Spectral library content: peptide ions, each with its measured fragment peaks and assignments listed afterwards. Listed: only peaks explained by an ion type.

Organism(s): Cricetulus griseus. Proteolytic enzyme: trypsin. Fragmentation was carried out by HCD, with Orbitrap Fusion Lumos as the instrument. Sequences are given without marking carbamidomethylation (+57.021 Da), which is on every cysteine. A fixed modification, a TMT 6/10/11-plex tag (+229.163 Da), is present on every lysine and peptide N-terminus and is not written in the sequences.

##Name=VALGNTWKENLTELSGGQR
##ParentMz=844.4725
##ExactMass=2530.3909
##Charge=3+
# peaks
159.092 / 5 [immonium W]
175.119 / 15 [y1]
230.171 / 100 [whole tag]
301.244 / 13 [a1]
329.240 / 14 [b1]
400.276 / 16 [b2]
513.361 / 7 [b3]
570.382 / 3 [b4]
617.338 / 6 [y6]
684.426 / 4 [b5]
785.474 / 3 [b6]
786.453 / 4 [b10++]
847.428 / 4 [y8]
893.522 / 4 [b12++]
1010.029 / 3 [y16++]
1074.556 / 7 [y10]
1203.599 / 7 [y11]
Est. probability: 0.99

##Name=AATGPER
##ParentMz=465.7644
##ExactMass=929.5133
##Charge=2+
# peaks
157.108 / 5 [y1-H2O]
158.092 / 6 [y1-NH3]
175.119 / 92 [y1]
199.108 / 7 [PE-CO internal]
227.103 / 10 [PE internal]
230.170 / 56 [whole tag]
273.213 / 17 [a1]
284.123 / 7 [GPE internal]
301.207 / 25 [b1]
344.250 / 8 [a2]
372.245 / 28 [b2]
384.189 / 28 [y3-NH3]
441.209 / 14 [y4-NH3]
445.296 / 8 [a3]
458.237 / 13 [y4]
473.292 / 31 [b3]
512.303 / 8 [b4-H2O]
530.314 / 100 [b4]
542.255 / 6 [y5-NH3]
559.285 / 9 [y5]
627.367 / 6 [b5]
630.320 / 21 [y6]
728.414 / 25 [a6]
756.408 / 16 [b6]
Est. probability: 0.99

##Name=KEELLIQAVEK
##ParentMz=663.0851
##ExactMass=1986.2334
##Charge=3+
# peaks
230.170 / 40 [whole tag]
242.150 / 3 [IQ internal]
294.218 / 3 [b1++]
358.740 / 7 [b2++]
376.276 / 36 [y1]
393.240 / 5 [y5-H2O++]
423.260 / 71 [b3++]
479.802 / 81 [b4++]
487.308 / 6 [y2-H2O]
505.319 / 39 [y2]
536.345 / 100 [b5++]
587.428 / 6 [b1]
592.887 / 35 [b6++]
604.387 / 35 [y3]
656.916 / 33 [b7++]
675.424 / 46 [y4]
692.434 / 11 [b8++]
716.471 / 4 [b2]
785.469 / 8 [y5-H2O]
786.456 / 18 [y5-NH3]
803.482 / 32 [y5]
817.519 / 4 [a3]
845.513 / 17 [b3]
916.565 / 24 [y6]
930.603 / 8 [a4]
958.597 / 23 [b4]
1029.650 / 6 [y7]
1043.685 / 7 [a5]
1071.681 / 26 [b5]
1184.765 / 11 [b6]
1312.823 / 3 [b7]
Est. probability: 0.99

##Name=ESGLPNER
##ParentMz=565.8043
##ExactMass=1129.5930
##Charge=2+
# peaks
157.108 / 2 [y1-H2O]
158.092 / 6 [y1-NH3]
175.119 / 54 [y1]
212.103 / 14 [PN internal]
230.170 / 39 [whole tag]
244.093 / 2 [NE internal]
268.166 / 2 [GLP internal]
287.135 / 3 [y2-NH3]
304.162 / 7 [y2]
331.218 / 14 [a1]
341.146 / 14 [PNE internal]
359.213 / 20 [b1]
401.178 / 10 [y3-NH3]
418.250 / 4 [a2]
446.245 / 9 [b2]
475.272 / 4 [a3]
485.256 / 3 [b3-H2O]
498.231 / 36 [y4-NH3]
503.267 / 51 [b3]
515.258 / 16 [y4]
556.798 / 7 [p-H2O++]
557.291 / 5 [p-NH3++]
588.356 / 53 [a4]
616.350 / 100 [b4]
628.341 / 4 [y5]
685.363 / 8 [y6]
772.395 / 47 [y7]
799.452 / 4 [a6]
827.446 / 17 [b6]
928.494 / 6 [a7]
956.487 / 8 [b7]
Est. probability: 0.99

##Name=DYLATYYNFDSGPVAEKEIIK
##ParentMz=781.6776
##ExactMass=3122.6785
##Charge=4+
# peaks
120.081 / 17 [immonium F]
136.076 / 100 [immonium Y]
155.082 / 5 [GP internal]
230.170 / 30 [whole tag]
234.124 / 7 [NF-CO internal]
262.119 / 6 [NF internal]
278.114 / 10 [YN internal]
345.198 / 12 [b1]
376.277 / 31 [y1]
480.266 / 7 [a2]
489.361 / 25 [y2]
508.261 / 31 [b2]
544.877 / 16 [y5++]
593.350 / 8 [a3]
602.445 / 13 [y3]
609.398 / 14 [y6++]
621.345 / 50 [b3]
644.916 / 35 [y7++]
664.387 / 5 [a4]
687.388 / 5 [AEKE internal]
692.382 / 63 [b4]
694.451 / 8 [y8++]
731.487 / 12 [y4]
742.977 / 41 [y9++]
765.435 / 10 [a5]
771.487 / 28 [y10++]
775.419 / 66 [b5-H2O]
793.430 / 77 [b5]
815.004 / 45 [y11++]
863.512 / 5 [y12-H2O++]
872.517 / 33 [y12++]
883.509 / 5 [PVAEKE internal]
928.498 / 12 [a6]
938.483 / 25 [b6-H2O]
946.051 / 13 [y13++]
956.493 / 40 [b6]
994.562 / 4 [y14-NH3++]
1003.073 / 8 [y14++]
1088.745 / 6 [y5]
1119.556 / 12 [b7]
1217.787 / 5 [y6]
1233.600 / 10 [b8]
1288.824 / 8 [y7]
Est. probability: 0.99

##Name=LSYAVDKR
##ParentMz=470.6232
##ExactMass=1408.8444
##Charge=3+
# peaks
136.076 / 11 [immonium Y]
158.093 / 3 [y1-NH3]
175.119 / 24 [y1]
223.108 / 3 [SY-CO internal]
230.171 / 78 [whole tag]
251.103 / 3 [SY internal]
258.179 / 3 [y2-NH3++]
266.693 / 100 [y2++]
315.260 / 11 [a1]
343.255 / 14 [b1]
412.276 / 3 [b2-H2O]
430.287 / 20 [b2]
473.293 / 4 [DK internal]
515.351 / 6 [y2-NH3]
532.379 / 7 [y2]
534.307 / 7 [y7++]
565.356 / 7 [a3]
575.341 / 4 [b3-H2O]
593.351 / 22 [b3]
630.378 / 8 [y3-NH3]
636.393 / 4 [a4]
664.388 / 24 [b4]
763.457 / 6 [b5]
800.485 / 3 [y5-NH3]
878.484 / 25 [b6]
1067.606 / 5 [y7]
Est. probability: 0.99